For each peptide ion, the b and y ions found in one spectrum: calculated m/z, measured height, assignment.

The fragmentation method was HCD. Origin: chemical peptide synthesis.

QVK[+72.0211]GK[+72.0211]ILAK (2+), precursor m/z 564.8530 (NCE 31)
147.113 46 y1
218.150 54 y2
228.134 21 b2
331.234 39 y3
399.740 1 b6^2
428.250 6 b3
444.318 19 y4
451.289 43 y7^2
485.272 13 b4
500.824 2 y8^2
644.434 10 y5
685.388 6 b5
701.456 100 y6
798.472 2 b6
901.572 57 y7
911.556 1 b7
982.593 1 b8
1000.640 3 y8

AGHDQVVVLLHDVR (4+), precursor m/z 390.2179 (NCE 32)
129.066 6 b2
175.119 24 y1
255.109 6 b5^2
263.640 57 y4^2
266.125 10 b3
274.187 100 y2
284.508 1 y7^3
304.643 5 b6^2
317.531 1 y8^3
320.182 52 y5^2
354.177 4 b7^2
376.724 56 y6^2
381.152 39 b4
389.214 21 y3
426.259 59 y7^2
475.793 33 y8^2
477.269 2 y12^3
496.276 7 y13^3
509.210 55 b5
525.327 1 y9^2
526.273 69 y4
589.356 1 y10^2
608.279 50 b6
639.357 66 y5
646.870 2 y11^2
707.347 5 b7
752.441 48 y6
806.416 2 b8
851.510 7 y7
950.578 1 y8

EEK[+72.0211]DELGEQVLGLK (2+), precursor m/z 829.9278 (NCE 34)
147.113 32 y1
259.092 6 b2
260.197 10 y2
317.218 45 y3
430.302 50 y4
459.209 14 b3
529.371 13 y5
657.429 9 y6
703.278 4 b5
765.406 12 y13^2
786.472 14 y7
843.493 100 y8
956.578 43 y9
1085.620 24 y10
1200.647 54 y11
1400.763 9 y12

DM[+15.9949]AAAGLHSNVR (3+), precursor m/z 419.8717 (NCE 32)
175.119 100 y1
263.070 35 b2
274.187 5 y2
306.664 80 y5^2
334.107 26 b3
363.206 13 y6^2
391.717 39 y7^2
427.236 90 y8^2
462.754 57 y9^2
475.262 68 y4
498.273 88 y10^2
533.202 5 b6
612.321 60 y5
646.286 3 b7
782.427 12 y7
853.464 17 y8
924.501 1 y9

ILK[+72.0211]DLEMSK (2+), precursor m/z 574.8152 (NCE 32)
147.113 15 y1
227.175 30 b2
234.145 18 y2
304.160 1 y5^2
328.205 4 b5^2
365.185 25 y3
427.292 9 b3
461.731 20 y7^2
494.228 10 y4
518.273 28 y8^2
542.318 6 b4
607.312 18 y5
655.403 2 b5
722.339 57 y6
784.445 1 b6
915.486 1 b7
922.455 100 y7
1035.539 32 y8

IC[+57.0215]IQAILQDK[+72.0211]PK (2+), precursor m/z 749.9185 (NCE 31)
147.113 81 y1
244.166 100 y2
444.282 54 y3
492.790 5 y8^2
559.309 49 y4
676.866 12 b11^2
687.367 29 y5
800.451 90 y6
913.535 70 y7
940.528 2 b8
984.572 88 y8
1055.555 4 b9
1112.631 40 y9
1225.715 69 y10
1255.672 3 b10

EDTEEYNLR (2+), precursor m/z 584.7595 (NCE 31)
175.119 37 y1
245.077 17 b2
283.158 1 y4^2
288.203 100 y2
346.124 4 b3
402.246 36 y3
412.201 1 y6^2
462.725 1 y7^2
475.167 1 b4
565.309 69 y4
694.352 69 y5
823.394 41 y6
924.442 28 y7
1039.469 7 y8

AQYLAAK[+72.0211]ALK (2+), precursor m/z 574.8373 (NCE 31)
147.113 63 y1
200.103 100 b2
260.197 10 y2
331.234 10 y3
337.216 1 y6^2
363.166 26 b3
445.243 1 b8^2
475.289 1 y8^2
602.387 25 y5
673.424 57 y6
786.508 37 y7
818.441 1 b7
949.572 64 y8

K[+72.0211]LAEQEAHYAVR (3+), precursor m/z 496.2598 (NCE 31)
175.119 43 y1
314.207 20 b2
321.676 3 b5^2
323.177 17 y5^2
345.224 24 y3
358.696 8 y6^2
385.245 10 b3
386.198 4 b6^2
423.217 5 y7^2
487.246 45 y8^2
490.246 10 b8^2
508.288 43 y4
514.287 5 b4
551.767 36 y9^2
587.286 100 y10^2
607.296 3 b10^2
642.346 13 b5
643.828 25 y11^2
645.347 21 y5
716.384 38 y6
771.388 3 b6
842.425 1 b7
845.426 22 y7
973.485 19 y8
1102.528 5 y9

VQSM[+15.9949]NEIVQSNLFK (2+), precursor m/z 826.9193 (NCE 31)
147.113 100 y1
228.134 89 b2
294.181 42 y2
315.166 59 b3
407.265 7 y3
462.202 15 b4
521.308 31 y4
576.245 1 b5
608.340 81 y5
713.356 22 y12^2
736.399 77 y6
835.467 95 y7
917.440 7 b8
948.551 87 y8
1077.594 8 y9
1132.530 4 b10
1191.637 43 y10
1338.672 11 y11
1425.704 48 y12

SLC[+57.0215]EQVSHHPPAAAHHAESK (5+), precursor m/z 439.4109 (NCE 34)
147.113 19 y1
201.123 26 b2
234.145 62 y2
286.145 31 y5^2
340.174 4 y10^3
354.675 10 y6^2
361.154 12 b3
363.187 11 y3
372.525 24 y11^3
390.193 5 y7^2
418.211 8 y12^3
425.712 8 y8^2
434.225 35 y4
461.230 20 y9^2
490.197 4 b4
492.908 8 y14^3
509.757 64 y10^2
525.931 4 y15^3
558.283 100 y11^2
571.283 44 y5
618.255 4 b5
626.813 12 y12^2
672.312 7 b12^2
708.342 20 y6
738.858 4 y14^2
779.379 10 y7
788.392 3 y15^2
850.417 10 y8
921.454 18 y9
1018.506 32 y10
1115.559 22 y11

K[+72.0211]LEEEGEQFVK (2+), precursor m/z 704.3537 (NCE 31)
147.113 69 y1
246.181 11 y2
314.207 48 b2
351.171 1 b5^2
379.682 1 b6^2
393.250 11 y3
418.711 1 y7^2
443.250 32 b3
521.308 17 y4
547.754 4 y9^2
572.293 3 b4
604.296 1 y10^2
631.301 2 b10^2
650.351 3 y5
701.335 6 b5
707.372 34 y6
836.415 26 y7
887.399 2 b7
965.457 33 y8
1015.458 4 b8
1094.500 100 y9
1162.526 1 b9
1207.584 23 y10
1261.595 1 b10

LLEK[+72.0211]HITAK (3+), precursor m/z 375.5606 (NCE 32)
147.113 100 y1
216.644 2 y4^2
218.150 24 y2
227.175 13 b2
319.198 47 y3
347.200 14 b5^2
385.232 21 y6^2
403.742 6 b6^2
432.282 21 y4
449.753 33 y7^2
489.785 5 b8^2
506.295 88 y8^2
556.334 3 b4
569.341 20 y5
693.393 4 b5
769.457 20 y6
898.499 8 y7